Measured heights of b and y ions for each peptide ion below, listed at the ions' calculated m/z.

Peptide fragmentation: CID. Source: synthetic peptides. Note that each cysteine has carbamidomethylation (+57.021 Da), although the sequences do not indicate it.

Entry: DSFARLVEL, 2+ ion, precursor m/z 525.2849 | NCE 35
[918.468]=3491 [b8]
[847.504]=603 [y7]
[789.425]=10000 [b7]
[700.435]=964 [y6]
[690.357]=920 [b6]
[629.398]=525 [y5]
[577.273]=431 [b5]
[473.297]=374 [y4]
[459.738]=6504 [b8^2]
[424.255]=1243 [y7^2]
[421.172]=331 [b4]
[395.216]=395 [b7^2]
[360.213]=574 [y3]
[350.721]=29 [y6^2]
[350.135]=267 [b3]
[345.682]=22 [b6^2]
[261.145]=2581 [y2]
[203.066]=214 [b2]

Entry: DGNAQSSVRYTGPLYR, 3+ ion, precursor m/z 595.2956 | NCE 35
[1236.560]=93 [b12]
[1179.539]=57 [b11]
[1124.621]=10 [y9]
[1078.491]=64 [b10]
[1025.553]=16 [y8]
[915.428]=260 [b9]
[869.452]=736 [y7]
[834.926]=134 [y15^2]
[806.416]=1329 [y14^2]
[805.384]=221 [b15^2]
[759.327]=237 [b8]
[749.394]=7637 [y13^2]
[723.852]=263 [b14^2]
[713.875]=10000 [y12^2]
[706.388]=1904 [y6]
[660.258]=102 [b7]
[649.846]=9390 [y11^2]
[618.784]=1112 [b12^2]
[606.330]=3823 [y10^2]
[605.341]=5063 [y5]
[573.226]=1026 [b6]
[562.814]=1864 [y9^2]
[548.319]=2610 [y4]
[539.749]=684 [b10^2]
[513.280]=2959 [y8^2]
[486.194]=752 [b5]
[458.218]=905 [b9^2]
[451.266]=480 [y3]
[435.229]=229 [y7^2]
[358.136]=1420 [b4]
[353.698]=185 [y6^2]
[338.182]=161 [y2]
[303.174]=160 [y5^2]
[287.099]=1029 [b3]
[274.663]=587 [y4^2]
[226.137]=72 [y3^2]
[175.119]=37 [y1]
[173.056]=38 [b2]

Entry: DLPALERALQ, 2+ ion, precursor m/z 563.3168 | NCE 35
[979.557]=2363 [b9]
[897.515]=627 [y8]
[866.473]=705 [b8]
[800.462]=159 [y7]
[795.436]=260 [b7]
[729.425]=373 [y6]
[639.335]=193 [b6]
[616.341]=848 [y5]
[510.292]=567 [b5]
[505.803]=56 [y9^2]
[490.282]=307 [b9^2]
[487.299]=310 [y4]
[449.261]=10000 [y8^2]
[433.740]=66 [b8^2]
[398.222]=40 [b7^2]
[397.208]=179 [b4]
[365.216]=4 [y6^2]
[331.198]=87 [y3]
[326.171]=64 [b3]
[260.160]=293 [y2]
[229.118]=133 [b2]

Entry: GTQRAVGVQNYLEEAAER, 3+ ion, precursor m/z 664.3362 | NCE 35
[1378.660]=61 [y12]
[1287.680]=214 [b12]
[1222.570]=773 [y10]
[1174.596]=406 [b11]
[1094.511]=1968 [y9]
[1011.533]=495 [b10]
[980.468]=1682 [y8]
[967.490]=24 [y17^2]
[916.966]=522 [y16^2]
[908.945]=2471 [b17^2]
[897.490]=1359 [b9]
[852.937]=429 [y15^2]
[844.424]=3452 [b16^2]
[817.405]=9917 [y7]
[808.905]=4568 [b15^2]
[773.386]=3167 [b14^2]
[769.432]=2795 [b8]
[739.368]=552 [y13^2]
[708.865]=3784 [b13^2]
[704.321]=10000 [y6]
[689.833]=1844 [y12^2]
[670.363]=656 [b7]
[644.344]=5859 [b12^2]
[613.342]=4067 [b6]
[611.789]=3179 [y10^2]
[587.802]=7275 [b11^2]
[575.278]=5352 [y5]
[547.759]=1348 [y9^2]
[514.273]=687 [b5]
[506.270]=1775 [b10^2]
[490.738]=741 [y8^2]
[449.249]=1490 [b9^2]
[446.236]=3079 [y4]
[443.236]=424 [b4]
[409.206]=623 [y7^2]
[385.219]=995 [b8^2]
[375.199]=3469 [y3]
[352.664]=208 [y6^2]
[335.685]=137 [b7^2]
[307.174]=122 [b6^2]
[304.162]=1702 [y2]
[288.143]=79 [y5^2]
[287.135]=82 [b3]
[223.622]=53 [y4^2]
[222.122]=19 [b4^2]

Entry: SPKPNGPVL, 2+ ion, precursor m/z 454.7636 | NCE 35
[821.488]=66 [y8]
[777.425]=3530 [b8]
[724.435]=959 [y7]
[678.357]=182 [b7]
[596.340]=989 [y6]
[581.304]=1228 [b6]
[524.283]=547 [b5]
[499.287]=29 [y5]
[411.248]=1017 [y8^2]
[410.240]=121 [b4]
[389.216]=10000 [b8^2]
[385.245]=393 [y4]
[362.721]=101 [y7^2]
[339.682]=3684 [b7^2]
[328.223]=536 [y3]
[313.187]=1028 [b3]
[291.156]=10 [b6^2]
[231.170]=102 [y2]
[185.092]=388 [b2]
[132.102]=396 [y1]

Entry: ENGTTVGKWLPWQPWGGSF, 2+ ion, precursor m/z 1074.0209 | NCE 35
[1903.949]=61 [y17]
[1894.923]=10 [b17]
[1846.927]=22 [y16]
[1780.881]=39 [b15]
[1745.880]=98 [y15]
[1644.832]=188 [y14]
[1594.801]=89 [b14]
[1545.764]=1256 [y13]
[1497.749]=4241 [b13]
[1488.742]=167 [y12]
[1369.690]=1144 [b12]
[1360.647]=395 [y11]
[1183.611]=235 [b11]
[1174.568]=1121 [y10]
[1086.558]=4148 [b10]
[1061.484]=10000 [y9]
[1009.500]=439 [y18^2]
[991.481]=903 [b18^2]
[973.474]=1265 [b9]
[964.431]=288 [y8]
[952.478]=505 [y17^2]
[947.965]=420 [b17^2]
[919.455]=464 [b16^2]
[890.944]=517 [b15^2]
[873.444]=340 [y15^2]
[787.394]=471 [b8]
[778.352]=1201 [y7]
[773.385]=93 [y13^2]
[749.378]=78 [b13^2]
[685.349]=983 [b12^2]
[659.299]=133 [b7]
[650.293]=5571 [y6]
[602.278]=267 [b6]
[592.309]=75 [b11^2]
[553.241]=200 [y5]
[503.210]=92 [b5]
[487.241]=122 [b9^2]
[402.162]=27 [b4]
[367.161]=44 [y4]
[310.140]=8 [y3]

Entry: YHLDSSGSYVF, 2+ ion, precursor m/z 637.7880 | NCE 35
[1111.505]=50 [y10]
[1109.490]=2178 [b10]
[1010.421]=3367 [b9]
[974.447]=64 [y9]
[861.362]=7 [y8]
[847.358]=436 [b8]
[760.326]=79 [b7]
[746.336]=77 [y7]
[703.305]=99 [b6]
[659.304]=135 [y6]
[616.273]=359 [b5]
[572.271]=100 [y5]
[556.256]=278 [y10^2]
[555.249]=10000 [b10^2]
[529.241]=238 [b4]
[515.250]=72 [y4]
[505.714]=1863 [b9^2]
[428.218]=212 [y3]
[424.183]=66 [b8^2]
[414.214]=115 [b3]
[352.156]=56 [b6^2]
[308.640]=11 [b5^2]
[301.130]=144 [b2]
[265.155]=668 [y2]

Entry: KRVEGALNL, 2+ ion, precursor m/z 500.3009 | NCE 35
[871.500]=333 [y8]
[868.500]=446 [b8]
[754.457]=5449 [b7]
[715.398]=150 [y7]
[641.373]=1498 [b6]
[616.330]=49 [y6]
[570.336]=180 [b5]
[513.314]=1174 [b4]
[487.287]=189 [y5]
[434.754]=10000 [b8^2]
[430.266]=33 [y4]
[384.272]=272 [b3]
[377.732]=1031 [b7^2]
[359.229]=427 [y3]
[321.190]=100 [b6^2]
[285.203]=205 [b2]
[257.161]=12 [b4^2]
[246.145]=1565 [y2]

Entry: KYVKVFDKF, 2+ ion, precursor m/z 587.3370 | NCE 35
[1045.572]=2343 [y8]
[1008.588]=182 [b8]
[882.508]=1609 [y7]
[880.493]=4146 [b7]
[783.440]=1425 [y6]
[765.466]=619 [b6]
[655.345]=816 [y5]
[618.397]=1047 [b5]
[556.277]=1263 [y4]
[523.289]=1411 [y8^2]
[519.329]=526 [b4]
[504.797]=10000 [b8^2]
[441.758]=89 [y7^2]
[440.750]=948 [b7^2]
[409.208]=335 [y3]
[392.224]=720 [y6^2]
[391.234]=759 [b3]
[383.237]=13 [b6^2]
[328.176]=22 [y5^2]
[294.181]=1064 [y2]
[292.166]=314 [b2]
[278.642]=2 [y4^2]
[260.168]=32 [b4^2]
[166.086]=23 [y1]

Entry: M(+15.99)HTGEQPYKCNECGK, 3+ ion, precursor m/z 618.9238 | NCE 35
[1155.492]=318 [y9]
[1088.483]=54 [b9]
[1058.439]=92 [y8]
[960.388]=457 [b8]
[895.376]=661 [y7]
[854.829]=1577 [b14^2]
[854.364]=1577 [y14^2]
[826.319]=190 [b13^2]
[797.325]=56 [b7]
[785.835]=10000 [y13^2]
[767.281]=1215 [y6]
[746.303]=514 [b12^2]
[735.311]=5151 [y12^2]
[706.800]=212 [y11^2]
[700.272]=1053 [b6]
[642.279]=1008 [y10^2]
[624.760]=91 [b10^2]
[607.250]=1462 [y5]
[578.250]=1901 [y9^2]
[572.213]=962 [b5]
[544.745]=79 [b9^2]
[529.723]=72 [y8^2]
[493.208]=153 [y4]
[448.192]=300 [y7^2]
[443.171]=27 [b4]
[399.166]=115 [b7^2]
[386.149]=550 [b3]
[384.144]=120 [y6^2]
[364.165]=543 [y3]
[350.640]=162 [b6^2]
[304.129]=24 [y5^2]
[285.102]=2454 [b2]
[222.089]=118 [b4^2]
[204.134]=236 [y2]

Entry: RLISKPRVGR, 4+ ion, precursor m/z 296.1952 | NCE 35
[712.458]=1 [y6]
[598.404]=13 [b5]
[584.363]=24 [y5]
[513.333]=62 [y9^2]
[504.327]=6 [b9^2]
[487.310]=48 [y4]
[475.817]=1 [b8^2]
[470.309]=1362 [b4]
[456.791]=300 [y8^2]
[426.282]=61 [b7^2]
[400.248]=10000 [y7^2]
[383.277]=2155 [b3]
[356.732]=1775 [y6^2]
[348.232]=116 [b6^2]
[342.557]=339 [y9^3]
[336.554]=55 [b9^3]
[331.209]=848 [y3]
[317.547]=3 [b8^3]
[304.863]=105 [y8^3]
[299.705]=12 [b5^2]
[284.524]=2896 [b7^3]
[270.192]=3948 [b2]
[267.168]=937 [y7^3]
[244.159]=401 [y4^2]
[238.157]=60 [y6^3]
[235.658]=436 [b4^2]
[232.490]=437 [b6^3]
[232.140]=437 [y2]
[200.139]=12 [b5^3]
[195.459]=350 [y5^3]
[192.142]=45 [b3^2]
[175.119]=289 [y1]
[166.108]=16 [y3^2]
[163.108]=22 [y4^3]
[135.600]=5 [b2^2]
[88.063]=2 [y1^2]

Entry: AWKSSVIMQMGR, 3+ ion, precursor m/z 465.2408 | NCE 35
[1031.534]=141 [b9]
[1008.497]=17 [y9]
[903.476]=721 [b8]
[834.432]=53 [y7]
[772.435]=5361 [b7]
[735.364]=907 [y6]
[661.839]=838 [y11^2]
[659.351]=6074 [b6]
[622.280]=8979 [y5]
[610.302]=641 [b11^2]
[581.791]=1760 [b10^2]
[568.799]=3174 [y10^2]
[560.283]=1039 [b5]
[516.271]=4917 [b9^2]
[504.752]=475 [y9^2]
[491.239]=10000 [y4]
[473.251]=371 [b4]
[461.236]=8 [y8^2]
[452.241]=6538 [b8^2]
[386.721]=4995 [b7^2]
[368.186]=4062 [y6^2]
[363.181]=5977 [y3]
[330.179]=1052 [b6^2]
[311.644]=7583 [y5^2]
[280.645]=257 [b5^2]
[258.124]=1248 [b2]
[246.123]=1088 [y4^2]
[237.129]=790 [b4^2]
[232.140]=2297 [y2]
[193.613]=43 [b3^2]
[182.094]=53 [y3^2]
[175.119]=432 [y1]

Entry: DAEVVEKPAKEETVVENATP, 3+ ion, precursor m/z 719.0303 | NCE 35
[1624.843]=2 [b15]
[1525.774]=4 [b14]
[1426.706]=3 [b13]
[1325.658]=1 [b12]
[1216.606]=36 [y11]
[1196.616]=1 [b11]
[1088.511]=6 [y10]
[1067.573]=36 [b10]
[1020.528]=10000 [y19^2]
[1020.510]=10000 [b19^2]
[969.986]=1621 [b18^2]
[959.468]=4 [y9]
[939.478]=53 [b9]
[934.468]=330 [b17^2]
[920.489]=60 [y17^2]
[877.446]=248 [b16^2]
[870.954]=96 [y16^2]
[868.441]=36 [b8]
[830.425]=14 [y8]
[821.420]=27 [y15^2]
[812.925]=298 [b15^2]
[771.388]=38 [b7]
[763.391]=239 [b14^2]
[756.899]=41 [y14^2]
[729.378]=14 [y7]
[713.857]=5 [b13^2]
[692.851]=67 [y13^2]
[663.333]=107 [b12^2]
[644.325]=118 [y12^2]
[643.293]=174 [b6]
[630.309]=52 [y6]
[608.806]=71 [y11^2]
[598.812]=44 [b11^2]
[534.290]=27 [b10^2]
[531.241]=33 [y5]
[514.251]=92 [b5]
[470.243]=7 [b9^2]
[415.182]=99 [b4]
[402.198]=9 [y4]
[386.198]=7 [b7^2]
[316.114]=88 [b3]
[288.155]=7 [y3]
[217.118]=39 [y2]